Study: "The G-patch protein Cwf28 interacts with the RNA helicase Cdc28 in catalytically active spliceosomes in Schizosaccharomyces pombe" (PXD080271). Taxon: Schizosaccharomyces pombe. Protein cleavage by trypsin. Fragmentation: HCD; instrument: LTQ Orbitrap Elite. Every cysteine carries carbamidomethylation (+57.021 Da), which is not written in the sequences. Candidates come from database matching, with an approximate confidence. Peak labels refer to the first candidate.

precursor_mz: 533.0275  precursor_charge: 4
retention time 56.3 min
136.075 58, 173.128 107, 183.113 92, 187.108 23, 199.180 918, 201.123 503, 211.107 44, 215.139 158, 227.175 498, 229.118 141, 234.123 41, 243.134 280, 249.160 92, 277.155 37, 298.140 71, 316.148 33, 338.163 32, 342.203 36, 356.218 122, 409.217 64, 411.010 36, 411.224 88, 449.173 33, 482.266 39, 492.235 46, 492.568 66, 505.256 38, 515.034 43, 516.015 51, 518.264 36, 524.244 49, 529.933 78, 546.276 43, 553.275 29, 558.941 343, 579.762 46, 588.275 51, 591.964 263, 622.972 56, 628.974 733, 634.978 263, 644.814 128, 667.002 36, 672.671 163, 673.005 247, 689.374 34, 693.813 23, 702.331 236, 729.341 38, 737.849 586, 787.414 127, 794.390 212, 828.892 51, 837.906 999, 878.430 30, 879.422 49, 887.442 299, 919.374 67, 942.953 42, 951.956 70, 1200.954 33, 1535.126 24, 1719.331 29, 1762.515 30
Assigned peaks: 173.128 [internal SL-CO], 183.113 [internal SL-H2O], 187.108 [internal VS], 199.180 [a(2)], 201.123 [internal SL], 211.107 [internal EV-H2O], 215.139 [internal LE-CO], 227.175 [b(2)], 229.118 [internal EV], 243.134 [internal LE], 298.140 [internal EVS-H2O], 316.148 [internal EVS], 338.163 [y(5)^2], 342.203 [internal LEV], 356.218 [b(3)], 409.217 [y(3)], 492.235 [y(12)^3], 492.568 [y(12)^3 isotope], 524.244 [y(8)^2], 529.933 [y(13)^3], 546.276 [y(4)], 558.941 [y(14)^3], 579.762 [y(9)-NH3^2], 588.275 [y(9)^2], 591.964 [y(15)^3], 634.978 [y(16)^3], 644.814 [y(10)^2], 672.671 [y(17)^3], 673.005 [y(17)^3 isotope], 693.813 [y(11)-NH3^2], 702.331 [y(11)^2], 729.341 [y(12)-NH3^2], 737.849 [y(12)^2], 794.390 [y(13)^2], 837.906 [y(14)^2], 878.430 [y(15)-H2O^2], 887.442 [y(15)^2], 942.953 [y(16)-H2O^2], 951.956 [y(16)^2]
Top candidate: ILEVSLADLQKDEEHSFR
Chance of being right: 99%
Formula: C93H149N25O32; Calculated mass: 2128.0800 Da; Precursor mass error: +0.4 ppm; Share of listed intensity explained: 80%; Cleavages seen: 13 of 17; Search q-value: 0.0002; Protein match: Small ribosomal subunit protein eS1A (rps101, Q09781); Protein positions: 65-82; Neutral mass: 2128.081 Da; Order not fixed by the main ion series: K11-E13, S16-R18